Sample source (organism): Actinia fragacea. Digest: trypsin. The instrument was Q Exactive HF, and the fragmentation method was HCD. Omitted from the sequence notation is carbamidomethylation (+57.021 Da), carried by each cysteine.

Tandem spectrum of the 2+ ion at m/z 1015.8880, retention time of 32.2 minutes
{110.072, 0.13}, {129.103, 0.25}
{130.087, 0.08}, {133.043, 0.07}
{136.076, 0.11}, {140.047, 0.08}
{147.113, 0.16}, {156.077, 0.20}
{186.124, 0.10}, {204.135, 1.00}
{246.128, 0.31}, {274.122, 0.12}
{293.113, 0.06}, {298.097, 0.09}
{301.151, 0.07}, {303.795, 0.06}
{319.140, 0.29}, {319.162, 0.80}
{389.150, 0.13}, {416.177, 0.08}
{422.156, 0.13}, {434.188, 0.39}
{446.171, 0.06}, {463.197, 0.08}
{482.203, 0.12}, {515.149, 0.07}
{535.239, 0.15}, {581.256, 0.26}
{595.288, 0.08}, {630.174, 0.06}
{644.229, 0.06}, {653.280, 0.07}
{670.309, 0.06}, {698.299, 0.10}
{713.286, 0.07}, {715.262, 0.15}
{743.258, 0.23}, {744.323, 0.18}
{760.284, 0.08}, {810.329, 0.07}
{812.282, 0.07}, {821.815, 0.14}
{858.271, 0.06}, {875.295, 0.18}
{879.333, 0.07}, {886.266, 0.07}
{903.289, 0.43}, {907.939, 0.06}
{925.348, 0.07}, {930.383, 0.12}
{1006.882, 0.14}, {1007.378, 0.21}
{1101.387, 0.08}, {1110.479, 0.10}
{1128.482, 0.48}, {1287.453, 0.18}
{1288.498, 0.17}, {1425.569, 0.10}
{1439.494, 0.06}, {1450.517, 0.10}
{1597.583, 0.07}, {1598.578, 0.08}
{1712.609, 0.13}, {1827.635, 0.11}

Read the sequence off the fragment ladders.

The 2+ precursor at m/z 1015.8880 corresponds to a neutral mass of 2029.761 Da.

y ions in order from the C-terminus, measured from water plus a proton (19.018):
y1 147.113: +128.095 = K
y2 204.135: +57.022 = G
y3 319.162: +115.027 = maybe D
y4 434.188: +115.026 = D
y5 581.256: +147.068 = F
y6 744.323: +163.067 = Y
y? 930.383: +186.060 = possibly W, or A + D, or E + G
y? 1128.482: +198.099 = possibly P + T
y? 1425.569: +297.087 = possibly C(+57.02) + H
Last y -> MH+ (whole peptide): 605.20 = a gap of unknown composition

Reading from the N-terminal end, the b series starts at a proton (1.007):
b2 274.122: +273.115 = possibly C(+57.02) + L/I, or S + W
b3 389.150: +115.028 = D
b4 446.171: +57.021 = G
b6 743.258: +297.087 = possibly C(+57.02) + H
b7 903.289: +160.031 = C(+57.02)
b9 1101.387: +198.098 = possibly P + T
b? 1287.453: +186.066 = possibly W, or A + D, or E + G
b? 1450.517: +163.064 = Y
b? 1597.583: +147.066 = F
b? 1712.609: +115.026 = D
b? 1827.635: +115.026 = maybe D
Subtract the last b ion from the whole peptide (MH+, less water): 185.12 = possibly G + K

Given the precursor mass, the b ion at 446.171 and the y ion at 1425.569 break bonds that are 160.04 apart: C(+57.02)
Given the precursor mass, the b ion at 743.258 and the y ion at 1425.569 break bonds that are 137.05 apart: H

The steps fix {273.115}DGCHC{198.098}{186.066}YFD{115.026}GK, where a mass stands for residues that they leave open.

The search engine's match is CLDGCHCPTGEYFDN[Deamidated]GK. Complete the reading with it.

273.115: C[Carbamidomethyl]L, 273.115 by calculation
198.098: PT, 198.100 by calculation
186.066: GE, 186.064 by calculation
115.026: N[Deamidated], 115.027 by calculation
Calculated mass 2029.760 Da; observed 2029.761 Da.

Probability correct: 99%
Interpreted peaks: 110.072 is immonium H, 129.103 is y1-H2O, 130.087 is y1-NH3, 133.043 is a1, 136.076 is immonium Y, 147.113 is y1, 186.124 is y2-H2O, 204.135 is y2, 246.128 is a2, 274.122 is b2, 293.113 is int. EY, 298.097 is int. CH, 301.151 is y3-H2O, 319.162 is y3, 389.150 is b3, 416.177 is y4-H2O, 434.188 is y4, 446.171 is b4, 515.149 is int. GCHC, 581.256 is y5, 644.229 is b11++, 713.286 is y12++, 715.262 is a6, 743.258 is b6, 744.323 is y6, 821.815 is y14++, 875.295 is a7, 879.333 is y15++, 903.289 is b7, 930.383 is y8, 1006.882 is parent-H2O++, 1007.378 is parent-NH3++, 1101.387 is b9, 1110.479 is y10-H2O, 1128.482 is y10, 1287.453 is b11, 1425.569 is y12, 1450.517 is b12, 1597.583 is b13, 1598.578 is b13 isotope, 1712.609 is b14, 1827.635 is b15